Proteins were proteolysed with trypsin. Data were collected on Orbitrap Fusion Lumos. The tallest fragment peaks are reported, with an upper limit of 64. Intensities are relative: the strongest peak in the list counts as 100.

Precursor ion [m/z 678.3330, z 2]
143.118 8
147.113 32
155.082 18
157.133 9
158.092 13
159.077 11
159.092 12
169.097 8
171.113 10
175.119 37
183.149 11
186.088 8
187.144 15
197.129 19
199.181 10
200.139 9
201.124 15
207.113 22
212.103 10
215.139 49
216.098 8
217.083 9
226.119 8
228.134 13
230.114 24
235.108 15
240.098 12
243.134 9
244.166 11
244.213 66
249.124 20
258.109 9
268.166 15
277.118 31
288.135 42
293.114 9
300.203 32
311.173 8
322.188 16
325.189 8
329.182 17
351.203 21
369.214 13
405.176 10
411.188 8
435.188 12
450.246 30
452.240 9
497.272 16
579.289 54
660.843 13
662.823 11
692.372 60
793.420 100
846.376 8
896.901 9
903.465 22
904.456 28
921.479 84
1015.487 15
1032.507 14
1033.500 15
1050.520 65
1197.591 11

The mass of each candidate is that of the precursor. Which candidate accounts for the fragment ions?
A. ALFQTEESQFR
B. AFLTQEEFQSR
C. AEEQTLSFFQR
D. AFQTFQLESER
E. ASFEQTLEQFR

Which one? E, ASFEQTLEQFR. Ion types: b and y; matched: 3 for A, 1 for B, 2 for C, 1 for D and 11 for E.

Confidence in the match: 99%
Peak annotations:
* 175.119 = y1
* 322.188 = y2
* 450.246 = y3
* 579.289 = y4
* 692.372 = y5
* 793.420 = y6
* 921.479 = y7
* 1050.520 = y8
* 1197.591 = y9
* 159.077 = b2
* 435.188 = b4
* 158.092 = y1-NH3
* 903.465 = y7-H2O
* 904.456 = y7-NH3
* 452.240 = y7-H2O^2
* 1032.507 = y8-H2O
* 1033.500 = y8-NH3
* 288.135 = b3-H2O
* 187.144 = internal-TL-CO
* 197.129 = internal-TL-H2O
* 207.113 = internal-SF-CO
* 212.103 = internal-QT-H2O
* 215.139 = internal-TL
* 230.114 = internal-QT
* 235.108 = internal-SF
* 240.098 = internal-EQ-H2O
* 243.134 = internal-LE
* 249.124 = internal-FE-CO
* 258.109 = internal-EQ
* 277.118 = internal-FE
* 405.176 = internal-FEQ